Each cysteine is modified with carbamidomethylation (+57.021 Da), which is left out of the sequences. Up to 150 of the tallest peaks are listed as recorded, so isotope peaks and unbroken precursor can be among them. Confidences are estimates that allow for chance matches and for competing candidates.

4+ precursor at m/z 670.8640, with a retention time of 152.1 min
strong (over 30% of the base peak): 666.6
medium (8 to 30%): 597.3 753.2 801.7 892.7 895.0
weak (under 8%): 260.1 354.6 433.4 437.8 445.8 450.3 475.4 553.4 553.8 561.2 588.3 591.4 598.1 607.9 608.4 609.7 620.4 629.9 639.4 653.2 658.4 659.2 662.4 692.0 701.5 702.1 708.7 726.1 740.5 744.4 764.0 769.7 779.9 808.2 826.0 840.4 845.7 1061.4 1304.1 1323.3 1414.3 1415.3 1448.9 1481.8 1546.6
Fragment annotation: y2 260.1, b8++ 445.8, b12+++ 450.3, b10++ 553.4, b16+++ 597.3, prec-H2O++++ 666.6, b14-H2O++ 744.4, b14++ 753.2, b21+++ 769.7, b15++ or b22-H2O+++ 801.7, b23+++ 845.7, y8 892.7, b16++ 895.0, b13 1448.9
Candidate peptides:
#1 AKHETPLLSQLETGPWPSFVSDIK (confident, 99%)
Mods: none
Molecular formula: C123H190N30O37
Theoretical neutral mass: 2679.3908 Da
Backbone bonds with an ion: 9 of 23
From protein: Sulfite reductase, dissimilatory-type, subunit alpha (dsrA, A0A975GRQ8)
Neutral mass: 2679.427 Da
Residues the ladder does not order: A1-L8, S9-Q10, L11-E12, P15-W16, P17-S21

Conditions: The sample material stems from Desulfonema magnum str. Montpellier. Sample conditions: material: cells; medium: phenylacetate; extract: whole-cell lysate, in-solution tryptic digest (shotgun). Proteins were cut into peptides with trypsin. Measured on Bruker Daltonics amaZon series. MS2 resolution: low (0.5 m/z tolerance).